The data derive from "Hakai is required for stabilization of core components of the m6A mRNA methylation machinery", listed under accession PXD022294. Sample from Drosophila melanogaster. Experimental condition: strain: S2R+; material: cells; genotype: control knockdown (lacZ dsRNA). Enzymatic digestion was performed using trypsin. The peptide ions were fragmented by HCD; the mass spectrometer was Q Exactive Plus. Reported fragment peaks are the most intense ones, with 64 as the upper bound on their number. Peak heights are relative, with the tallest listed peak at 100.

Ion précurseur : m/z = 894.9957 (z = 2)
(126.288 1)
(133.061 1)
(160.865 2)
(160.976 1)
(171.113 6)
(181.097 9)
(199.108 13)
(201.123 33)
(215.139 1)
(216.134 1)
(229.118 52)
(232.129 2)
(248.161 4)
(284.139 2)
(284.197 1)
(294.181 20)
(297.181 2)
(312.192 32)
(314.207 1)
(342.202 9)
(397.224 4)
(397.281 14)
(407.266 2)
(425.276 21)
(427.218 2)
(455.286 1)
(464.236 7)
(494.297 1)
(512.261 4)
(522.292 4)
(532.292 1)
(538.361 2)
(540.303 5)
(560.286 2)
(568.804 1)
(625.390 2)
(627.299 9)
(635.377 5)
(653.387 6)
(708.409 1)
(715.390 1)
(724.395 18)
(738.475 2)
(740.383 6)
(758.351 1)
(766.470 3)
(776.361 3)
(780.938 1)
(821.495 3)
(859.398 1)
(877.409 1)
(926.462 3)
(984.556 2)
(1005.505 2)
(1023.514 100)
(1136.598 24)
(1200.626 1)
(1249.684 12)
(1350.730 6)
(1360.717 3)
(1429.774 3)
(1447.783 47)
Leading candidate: DLLPTLLPWLYSETK, probability 0.99
Modified residues: none
Elemental formula: C86H133N17O24
Monoisotopic mass: 1787.9709 Da
Share of listed intensity explained: 91%
Protein match: Cullin-associated NEDD8-dissociated protein 1 (Cand1, Q9VKY2)
Location: 1059-1073
Neutral mass: 1787.977 Da
Residues whose order the peaks leave open: D1-L2, S12-E13, T14-K15
Peak annotations:
(126.288 1) "?"
(133.061 1) "?"
(160.865 2) "?"
(160.976 1) "?"
(171.113 6) "internal PT-CO"
(181.097 9) "internal PT-H2O"
(199.108 13) "internal PT"
(201.123 33) "a2"
(215.139 1) "internal TL"
(216.134 1) "?"
(229.118 52) "b2"
(232.129 2) "?"
(248.161 4) "y2"
(284.139 2) "internal PW"
(284.197 1) "?"
(294.181 20) "internal LPT-H2O"
(297.181 2) "?"
(312.192 32) "internal LPT"
(314.207 1) "a3"
(342.202 9) "b3"
(397.224 4) "internal LPW"
(397.281 14) "?"
(407.266 2) "?"
(425.276 21) "internal LLPT"
(427.218 2) "?"
(455.286 1) "?"
(464.236 7) "y4"
(494.297 1) "?"
(512.261 4) "y8^2"
(522.292 4) "b5-H2O"
(532.292 1) "?"
(538.361 2) "?"
(540.303 5) "b5"
(560.286 2) "y9-NH3^2"
(568.804 1) "y9^2"
(625.390 2) "a6"
(627.299 9) "y5"
(635.377 5) "b6-H2O"
(653.387 6) "b6"
(708.409 1) "internal PTLLPW"
(715.390 1) "y12-H2O^2"
(724.395 18) "y12^2"
(738.475 2) "a7"
(740.383 6) "y6"
(758.351 1) "?"
(766.470 3) "b7"
(776.361 3) "internal PWLYSE"
(780.938 1) "y13^2"
(821.495 3) "?"
(859.398 1) "?"
(877.409 1) "?"
(926.462 3) "y7"
(984.556 2) "?"
(1005.505 2) "y8-H2O"
(1023.514 100) "y8"
(1136.598 24) "y9"
(1200.626 1) "?"
(1249.684 12) "y10"
(1350.730 6) "y11"
(1360.717 3) "?"
(1429.774 3) "y12-H2O"
(1447.783 47) "y12"